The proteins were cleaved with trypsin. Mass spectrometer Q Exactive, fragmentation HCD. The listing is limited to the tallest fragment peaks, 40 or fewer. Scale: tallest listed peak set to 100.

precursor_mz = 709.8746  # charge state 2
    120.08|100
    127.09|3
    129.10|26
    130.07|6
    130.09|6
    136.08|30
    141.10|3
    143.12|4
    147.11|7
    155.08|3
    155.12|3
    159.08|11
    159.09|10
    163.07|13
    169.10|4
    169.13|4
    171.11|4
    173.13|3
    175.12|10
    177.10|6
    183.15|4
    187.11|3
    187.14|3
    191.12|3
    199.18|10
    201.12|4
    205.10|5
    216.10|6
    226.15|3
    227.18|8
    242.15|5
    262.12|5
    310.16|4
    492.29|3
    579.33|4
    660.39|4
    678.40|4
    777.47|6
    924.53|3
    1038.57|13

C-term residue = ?
Glycine, symbol G.

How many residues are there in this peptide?
The peptide has 15 residues.

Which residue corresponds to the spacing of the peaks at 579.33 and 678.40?
They sit 99.07 apart, and that matches valine (V) (residue mass 99.07).

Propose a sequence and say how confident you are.
IGAIHSVVFGGFASG 99%

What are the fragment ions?
immonium F 120.08
a2 143.12
int. AS 159.08
y2 163.07
int. SV-H2O 169.10
b2 171.11
int. FG-CO 177.10
int. SV 187.11
int. FG 205.10
y3-H2O 216.10
b3 242.15
int. FGG 262.12
b5 492.29
b6 579.33
b7-H2O 660.39
b7 678.40
b8 777.47
b9 924.53
b11 1038.57

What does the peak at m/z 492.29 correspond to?
For m/z 492.29, the assignment is b5: the first 5 residues (IGAIH), charge 1+.

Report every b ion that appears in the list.
b2, b3, b5, b6, b7, b8, b9 and b11.

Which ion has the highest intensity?
The signal at m/z 120.08 is annotated immonium F: the immonium ion of phenylalanine.

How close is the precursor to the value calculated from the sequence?
The deviation from the calculated m/z of 709.8750 is -0.5 ppm.